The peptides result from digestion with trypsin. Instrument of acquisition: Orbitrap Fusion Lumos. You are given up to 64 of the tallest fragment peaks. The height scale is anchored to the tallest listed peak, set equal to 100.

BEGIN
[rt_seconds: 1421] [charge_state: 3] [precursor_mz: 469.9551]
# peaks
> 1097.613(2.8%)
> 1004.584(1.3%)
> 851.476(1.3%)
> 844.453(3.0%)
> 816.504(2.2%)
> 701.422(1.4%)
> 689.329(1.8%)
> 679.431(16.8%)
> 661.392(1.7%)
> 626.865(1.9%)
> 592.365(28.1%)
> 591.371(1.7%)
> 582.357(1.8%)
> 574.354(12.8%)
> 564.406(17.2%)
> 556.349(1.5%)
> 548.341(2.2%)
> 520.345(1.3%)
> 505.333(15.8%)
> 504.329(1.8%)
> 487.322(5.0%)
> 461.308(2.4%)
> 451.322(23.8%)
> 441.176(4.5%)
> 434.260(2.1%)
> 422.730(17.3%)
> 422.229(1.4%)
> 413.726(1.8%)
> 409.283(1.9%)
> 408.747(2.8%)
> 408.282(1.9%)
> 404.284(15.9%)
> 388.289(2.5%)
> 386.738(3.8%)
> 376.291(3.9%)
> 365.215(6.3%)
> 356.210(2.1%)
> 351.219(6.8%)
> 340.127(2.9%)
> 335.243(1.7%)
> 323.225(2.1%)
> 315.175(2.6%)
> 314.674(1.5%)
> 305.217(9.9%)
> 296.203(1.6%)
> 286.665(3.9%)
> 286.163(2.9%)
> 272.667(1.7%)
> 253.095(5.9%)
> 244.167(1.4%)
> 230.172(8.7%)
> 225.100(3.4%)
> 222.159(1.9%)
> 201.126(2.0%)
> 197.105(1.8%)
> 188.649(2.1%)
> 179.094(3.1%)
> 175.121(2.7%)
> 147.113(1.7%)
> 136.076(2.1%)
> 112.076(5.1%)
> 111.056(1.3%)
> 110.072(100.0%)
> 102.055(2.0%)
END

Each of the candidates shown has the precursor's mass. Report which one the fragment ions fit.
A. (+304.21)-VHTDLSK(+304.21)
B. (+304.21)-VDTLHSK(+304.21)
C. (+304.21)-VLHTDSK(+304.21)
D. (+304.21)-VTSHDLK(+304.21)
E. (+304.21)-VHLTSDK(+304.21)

D
For the b and y ions, the match counts are 4 for A, 3 for B, 3 for C, 10 for D and 4 for E.

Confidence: 99%
Assignments:
- 110.072: imm(H)
- 592.365: b3
- 451.322: y1
- 422.730: b5++
- 564.406: y2
- 679.431: y3
- 404.284: b1
- 505.333: b2
- 574.354: b3-H2O
- 305.217: cleaved tag
- 365.215: b4++
- 253.095: internal HD
- 487.322: b2-H2O
- 441.176: internal TSHD
- 376.291: a1
- 225.100: internal SH
- 844.453: b5
- 340.127: internal SHD
- 408.747: y4++
- 356.210: b4-H2O++
- 413.726: b5-H2O++
- 197.105: internal SH-CO